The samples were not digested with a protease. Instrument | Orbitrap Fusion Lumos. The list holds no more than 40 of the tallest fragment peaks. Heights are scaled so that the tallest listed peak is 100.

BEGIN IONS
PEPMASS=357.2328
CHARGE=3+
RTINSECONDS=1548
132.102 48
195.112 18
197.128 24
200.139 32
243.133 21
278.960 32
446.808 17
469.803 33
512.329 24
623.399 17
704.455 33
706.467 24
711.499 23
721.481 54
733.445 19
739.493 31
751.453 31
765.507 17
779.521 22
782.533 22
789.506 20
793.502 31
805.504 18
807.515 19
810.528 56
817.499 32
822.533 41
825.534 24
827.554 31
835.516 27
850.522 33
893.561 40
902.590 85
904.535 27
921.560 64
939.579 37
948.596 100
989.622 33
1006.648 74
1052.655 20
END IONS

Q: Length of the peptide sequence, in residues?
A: Peptide length = 9 residues.

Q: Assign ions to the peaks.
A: y1 +L = 132.102, b4 = 512.329, b6 +KV = 739.493, b7 +A = 810.528, b8++ +Q = 469.803, y2-NH3 = 243.133, y7-NH3 = 825.534, b5-NH3 = 623.399, b6-H2O = 721.481, b7-NH3 = 793.502, b8-NH3 = 921.560, a2 = 200.139, a6 = 711.499, a7 = 782.533

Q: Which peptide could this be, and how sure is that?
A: NIRKKVAQL (very likely, 85%); RKVQKVAQL (long shot, 10%)

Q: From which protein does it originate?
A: Pericentrin (PCNT, O95613), residues 1573 to 1581.

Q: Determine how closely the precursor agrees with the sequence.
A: m/z (calc) = 357.2329; error = -0.2 ppm.

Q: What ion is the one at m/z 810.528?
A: m/z 810.528 represents b7, namely the first 7 residues (NIRKKVA), charge 1+.

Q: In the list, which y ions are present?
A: y1.